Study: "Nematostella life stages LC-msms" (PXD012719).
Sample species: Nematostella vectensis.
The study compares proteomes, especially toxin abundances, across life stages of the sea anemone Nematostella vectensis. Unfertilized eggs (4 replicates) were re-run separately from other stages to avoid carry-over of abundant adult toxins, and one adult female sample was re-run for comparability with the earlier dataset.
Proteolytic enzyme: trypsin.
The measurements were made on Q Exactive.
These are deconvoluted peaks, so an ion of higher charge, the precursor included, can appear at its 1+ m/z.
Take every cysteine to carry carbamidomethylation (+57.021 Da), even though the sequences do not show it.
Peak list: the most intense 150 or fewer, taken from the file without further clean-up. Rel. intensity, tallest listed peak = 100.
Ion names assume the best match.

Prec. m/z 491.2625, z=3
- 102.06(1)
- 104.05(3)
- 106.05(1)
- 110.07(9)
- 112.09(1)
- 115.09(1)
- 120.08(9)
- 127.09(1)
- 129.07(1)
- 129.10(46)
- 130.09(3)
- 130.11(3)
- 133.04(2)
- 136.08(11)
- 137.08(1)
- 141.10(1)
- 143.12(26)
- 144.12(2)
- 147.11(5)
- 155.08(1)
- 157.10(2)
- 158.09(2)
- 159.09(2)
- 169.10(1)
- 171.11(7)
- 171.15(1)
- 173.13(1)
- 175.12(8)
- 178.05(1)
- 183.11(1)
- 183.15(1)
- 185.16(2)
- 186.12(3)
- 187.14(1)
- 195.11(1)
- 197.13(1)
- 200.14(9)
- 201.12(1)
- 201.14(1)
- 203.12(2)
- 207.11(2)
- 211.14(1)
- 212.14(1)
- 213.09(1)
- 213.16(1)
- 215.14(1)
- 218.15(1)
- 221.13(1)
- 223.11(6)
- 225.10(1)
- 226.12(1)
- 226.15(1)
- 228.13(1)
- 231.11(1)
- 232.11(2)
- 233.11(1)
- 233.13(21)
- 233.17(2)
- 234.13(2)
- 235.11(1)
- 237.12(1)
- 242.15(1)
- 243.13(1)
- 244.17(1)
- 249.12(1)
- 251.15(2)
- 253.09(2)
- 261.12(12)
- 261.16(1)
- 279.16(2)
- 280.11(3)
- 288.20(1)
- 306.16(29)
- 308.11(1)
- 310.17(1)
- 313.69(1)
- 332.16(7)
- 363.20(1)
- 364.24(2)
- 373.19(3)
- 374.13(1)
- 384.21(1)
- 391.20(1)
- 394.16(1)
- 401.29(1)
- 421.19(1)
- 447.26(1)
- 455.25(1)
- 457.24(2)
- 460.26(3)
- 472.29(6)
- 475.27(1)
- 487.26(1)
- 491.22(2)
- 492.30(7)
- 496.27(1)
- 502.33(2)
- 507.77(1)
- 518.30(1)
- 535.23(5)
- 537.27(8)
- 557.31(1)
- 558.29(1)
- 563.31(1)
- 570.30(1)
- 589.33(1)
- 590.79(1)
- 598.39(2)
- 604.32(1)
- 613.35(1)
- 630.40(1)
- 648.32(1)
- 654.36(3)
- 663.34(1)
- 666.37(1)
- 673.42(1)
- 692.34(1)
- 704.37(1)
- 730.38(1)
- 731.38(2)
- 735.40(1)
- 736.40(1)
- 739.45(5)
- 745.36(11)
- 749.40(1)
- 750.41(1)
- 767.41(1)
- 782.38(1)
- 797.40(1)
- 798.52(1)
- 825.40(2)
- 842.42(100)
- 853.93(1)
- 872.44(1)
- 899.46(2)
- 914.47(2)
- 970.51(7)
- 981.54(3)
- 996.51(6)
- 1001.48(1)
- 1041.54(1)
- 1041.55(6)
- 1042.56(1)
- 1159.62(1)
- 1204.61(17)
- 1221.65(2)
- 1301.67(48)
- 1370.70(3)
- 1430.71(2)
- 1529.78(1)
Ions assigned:
mz,ion
175.12,y1 +R
306.16,y2 +M
421.19,y3 +D
535.23,y4 +N
648.32,y5 +I
745.36,y6 +P
373.19,y6++
842.42,y7 +P
970.51,y8 +K
1041.55,y9 +A
1204.61,y10 +Y
1301.67,y11 +P
171.11,b2 +GI
158.09,y1-NH3
825.40,y7-NH3
143.12,a2
183.15,internal IP-CO
195.11,internal PP
200.14,internal AK
207.11,internal YA-CO
211.14,internal IP
226.15,internal KP
228.13,internal IN
233.13,internal PY-CO
235.11,internal YA
261.12,internal PY
332.16,internal PYA
363.20,internal YAK
460.26,internal PYAK
537.27,internal PPIND
557.31,internal PYAKP
654.36,internal PYAKPP
104.05,M immonium
112.09,R-NH3 immonium
136.08,Y immonium
137.08,Y immonium 13C
144.12,a2 13C
201.14,internal AK 13C
234.13,internal PY-CO 13C
1042.56,y9 13C
ID: GIPYAKPPINDMR
Reliability: confident
Mods: none | Chemical formula: C66H106N18O18S | Theoretical neutral mass: 1470.7653 Da | Matched intensity: 63% | Bond coverage: 11 of 12 | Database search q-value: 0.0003 | Residues whose order the peaks leave open: G1-I2